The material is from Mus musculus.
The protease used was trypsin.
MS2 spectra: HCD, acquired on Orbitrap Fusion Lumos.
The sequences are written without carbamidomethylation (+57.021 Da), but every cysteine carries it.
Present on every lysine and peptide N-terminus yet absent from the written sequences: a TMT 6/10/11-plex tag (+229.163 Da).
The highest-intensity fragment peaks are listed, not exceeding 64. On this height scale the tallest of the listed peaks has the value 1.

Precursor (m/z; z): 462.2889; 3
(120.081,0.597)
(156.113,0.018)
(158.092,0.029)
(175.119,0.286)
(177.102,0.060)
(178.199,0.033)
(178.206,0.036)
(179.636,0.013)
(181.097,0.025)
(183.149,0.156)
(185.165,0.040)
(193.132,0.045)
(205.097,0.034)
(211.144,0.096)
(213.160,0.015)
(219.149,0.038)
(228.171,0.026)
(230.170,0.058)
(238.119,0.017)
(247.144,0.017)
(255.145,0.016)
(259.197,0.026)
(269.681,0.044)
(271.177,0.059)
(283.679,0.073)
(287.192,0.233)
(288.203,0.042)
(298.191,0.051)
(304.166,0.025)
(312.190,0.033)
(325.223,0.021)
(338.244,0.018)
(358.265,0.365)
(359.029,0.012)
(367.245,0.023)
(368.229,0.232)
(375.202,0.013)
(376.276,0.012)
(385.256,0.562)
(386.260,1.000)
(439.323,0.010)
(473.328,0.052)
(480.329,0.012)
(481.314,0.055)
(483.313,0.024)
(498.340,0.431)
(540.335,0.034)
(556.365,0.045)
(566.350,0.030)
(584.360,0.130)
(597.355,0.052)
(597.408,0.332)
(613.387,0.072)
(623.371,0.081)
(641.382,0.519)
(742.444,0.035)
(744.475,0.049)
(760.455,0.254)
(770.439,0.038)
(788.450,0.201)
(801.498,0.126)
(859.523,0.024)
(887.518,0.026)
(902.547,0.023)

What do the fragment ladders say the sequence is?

The precursor has m/z 462.2889 and charge 3+, which gives a neutral mass of 1383.845 Da.

For the y series, read from the C-terminus and start from water plus a proton (19.018):
y1 175.119: +156.101 = R
y2 288.203: +113.084 = L/I
y3 385.256: +97.053 = P
y4 498.340: +113.084 = L/I
y5 597.408: +99.068 = V
y6 744.475: +147.067 = F
y7 801.498: +57.023 = G
y8 902.547: +101.049 = T
Gap between the last y ion and the whole peptide (MH+): 482.31 = a gap (could be P + R, after taking off the terminal +229.16, in either order)

b ladder, read from the N-terminal end, beginning with a proton (1.007):
b1 287.192: +286.185 = G with the terminal +229.16
b2 386.260: +99.068 = V
b3 483.313: +97.053 = P
b4 584.360: +101.047 = T
b5 641.382: +57.022 = G
b6 788.450: +147.068 = F
b7 887.518: +99.068 = V

Matched peptide: GVPTGFVLPIR. Calculated mass: 1383.844 Da. Caveat: nothing in these steps tells L from I.

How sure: very strong, 99%
Peak annotations: 120.081 F immonium, 158.092 y1-NH3, 175.119 y1, 177.102 GF-CO internal, 183.149 LP-CO internal, 185.165 VL-CO internal, 193.132 y3^2, 205.097 GF internal, 211.144 LP internal, 213.160 VL internal, 219.149 FV-CO internal, 230.170 cleaved tag, 247.144 FV internal, 259.197 a1, 271.177 y2-NH3, 287.192 b1, 288.203 y2, 304.166 GFV internal, 358.265 a2, 367.245 y3-H2O, 368.229 y3-NH3, 385.256 y3, 386.260 b2, 480.329 y4-H2O, 481.314 y4-NH3, 483.313 b3, 498.340 y4, 556.365 a4, 566.350 b4-H2O, 584.360 b4, 597.408 y5, 613.387 a5, 623.371 b5-H2O, 641.382 b5, 744.475 y6, 760.455 a6, 770.439 b6-H2O, 788.450 b6, 801.498 y7, 859.523 a7, 887.518 b7, 902.547 y8